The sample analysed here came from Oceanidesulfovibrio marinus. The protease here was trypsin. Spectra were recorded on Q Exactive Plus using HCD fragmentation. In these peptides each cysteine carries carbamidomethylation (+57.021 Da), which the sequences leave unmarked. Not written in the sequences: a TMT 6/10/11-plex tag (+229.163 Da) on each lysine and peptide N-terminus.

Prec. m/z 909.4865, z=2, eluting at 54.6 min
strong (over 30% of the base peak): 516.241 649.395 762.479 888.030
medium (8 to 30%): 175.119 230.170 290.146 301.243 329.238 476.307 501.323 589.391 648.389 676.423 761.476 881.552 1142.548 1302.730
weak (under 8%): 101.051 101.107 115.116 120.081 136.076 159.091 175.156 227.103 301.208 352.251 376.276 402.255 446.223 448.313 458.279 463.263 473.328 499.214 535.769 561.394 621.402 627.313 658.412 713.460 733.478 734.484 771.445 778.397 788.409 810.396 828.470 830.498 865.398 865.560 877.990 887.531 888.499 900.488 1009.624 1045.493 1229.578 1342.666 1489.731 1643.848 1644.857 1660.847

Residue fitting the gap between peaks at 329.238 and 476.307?
Observed 147.069, residue mass 147.068, matched to phenylalanine (F).

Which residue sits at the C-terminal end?
R, that is, arginine.

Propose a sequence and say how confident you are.
1. VFLSPGPIFDPEDR | 0.99

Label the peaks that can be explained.
y1 175.119, y2 290.146, y4 516.241, y9 1045.493, y10 1142.548, y11 1229.578, y12 1342.666, y13 1489.731, b1 329.238, b2 476.307, b3 589.391, b4 676.423, b6 830.498, b10 1302.730, b13 1643.848, y4-NH3 499.214, b4-H2O 658.412, a1 301.243, a2 448.313, a3 561.394, parent-H2O++ 900.488, int(PE) 227.103, int(PGPIFD) 627.313, immonium F 120.081, cleaved tag 230.170, b13 13C 1644.857

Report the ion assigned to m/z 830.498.
The ion b6 gives the peak at m/z 830.498; it corresponds to the first 6 residues (VFLSPG), charge 1+.

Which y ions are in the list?
y1, y2, y4, y9, y10, y11, y12 and y13.

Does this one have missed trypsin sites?
No.

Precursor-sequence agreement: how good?
The computed m/z is 909.4854; the error is therefore +1.2 ppm.